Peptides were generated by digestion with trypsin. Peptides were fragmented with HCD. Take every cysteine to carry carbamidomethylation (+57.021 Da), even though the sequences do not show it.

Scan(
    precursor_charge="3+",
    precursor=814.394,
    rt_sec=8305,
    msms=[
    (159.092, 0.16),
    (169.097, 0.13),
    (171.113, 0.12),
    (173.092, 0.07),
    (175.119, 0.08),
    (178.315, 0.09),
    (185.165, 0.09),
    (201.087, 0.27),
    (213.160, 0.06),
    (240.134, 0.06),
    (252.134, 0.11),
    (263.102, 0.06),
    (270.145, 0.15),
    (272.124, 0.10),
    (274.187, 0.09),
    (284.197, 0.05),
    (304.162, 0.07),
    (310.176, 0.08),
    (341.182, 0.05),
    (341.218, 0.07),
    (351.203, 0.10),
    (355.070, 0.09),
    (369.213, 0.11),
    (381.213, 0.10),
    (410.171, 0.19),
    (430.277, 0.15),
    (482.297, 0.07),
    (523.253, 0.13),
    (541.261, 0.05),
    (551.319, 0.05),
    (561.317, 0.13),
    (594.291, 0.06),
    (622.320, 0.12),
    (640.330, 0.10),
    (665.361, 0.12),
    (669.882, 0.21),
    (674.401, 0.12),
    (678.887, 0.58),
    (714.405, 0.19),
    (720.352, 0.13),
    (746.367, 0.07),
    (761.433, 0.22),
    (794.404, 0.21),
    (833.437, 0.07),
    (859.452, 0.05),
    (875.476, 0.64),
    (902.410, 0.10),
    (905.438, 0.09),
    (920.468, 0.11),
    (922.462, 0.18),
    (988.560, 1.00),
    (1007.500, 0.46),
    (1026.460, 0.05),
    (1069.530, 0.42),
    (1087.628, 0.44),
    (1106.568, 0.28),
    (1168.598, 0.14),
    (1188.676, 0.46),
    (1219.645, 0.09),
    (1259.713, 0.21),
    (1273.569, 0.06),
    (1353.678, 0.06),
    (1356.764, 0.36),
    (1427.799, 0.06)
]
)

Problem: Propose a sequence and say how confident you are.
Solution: AVLGDTEDTWGQVFQENGLAYK (very high)

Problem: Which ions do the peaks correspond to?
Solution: [(159.09, "Imm-W"), (171.11, "b2"), (284.20, "b3"), (310.18, "y2"), (341.22, "b4"), (381.21, "y3"), (551.32, "y5"), (665.36, "y6"), (794.40, "y7"), (902.41, "b9"), (905.44, "y8-17"), (922.46, "y8"), (1069.53, "y9"), (1168.60, "y10"), (1273.57, "b12"), (1353.68, "y12")]
Probable co-eluting peptide: AEAPATVLNSLMGVVR, 2+, precursor 814.45. Ions: y1 175.12, b2 201.09, b3 272.12, y2 274.19, y4 430.28, b6 541.26, y5 561.32, b7 640.33, y6 674.40, y7 761.43, y8 875.48, y9 988.56, y10 1087.63, y11 1188.68, y12 1259.71, y13 1356.76, y14 1427.80